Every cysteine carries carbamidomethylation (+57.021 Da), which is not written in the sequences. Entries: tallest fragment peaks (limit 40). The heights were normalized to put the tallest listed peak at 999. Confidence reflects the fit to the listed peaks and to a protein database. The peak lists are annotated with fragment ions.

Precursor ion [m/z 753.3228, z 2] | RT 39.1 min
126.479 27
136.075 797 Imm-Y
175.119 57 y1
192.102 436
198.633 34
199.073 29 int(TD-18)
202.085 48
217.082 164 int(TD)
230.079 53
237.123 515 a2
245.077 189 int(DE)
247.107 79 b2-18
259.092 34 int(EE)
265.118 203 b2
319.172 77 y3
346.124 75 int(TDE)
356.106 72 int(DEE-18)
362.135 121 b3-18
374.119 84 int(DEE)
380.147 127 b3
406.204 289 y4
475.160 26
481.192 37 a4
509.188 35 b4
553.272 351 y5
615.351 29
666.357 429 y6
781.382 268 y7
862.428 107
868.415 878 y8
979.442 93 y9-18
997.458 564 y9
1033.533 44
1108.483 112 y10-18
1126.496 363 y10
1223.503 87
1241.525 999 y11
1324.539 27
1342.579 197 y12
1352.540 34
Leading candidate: YTDEESDLFSGSR, high, 99%
Precursor error: -0.5 ppm | Share of listed intensity explained: 88% | Bond coverage: 11 of 12 | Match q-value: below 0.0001 | Precursor neutral mass: 1504.631 Da | Order not fixed by the main ion series: G11-S12

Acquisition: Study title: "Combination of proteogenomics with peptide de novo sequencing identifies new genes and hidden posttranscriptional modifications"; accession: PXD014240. The sample was sourced from Sordaria macrospora. Conditions of this sample: strain: R19027 (wild type); genotype: wild type; genome: PRJNA391581; material: mycelium; time: 7 days; medium: BMM liquid medium; method: trypsin digestion, pH 8. The peptides result from digestion with trypsin.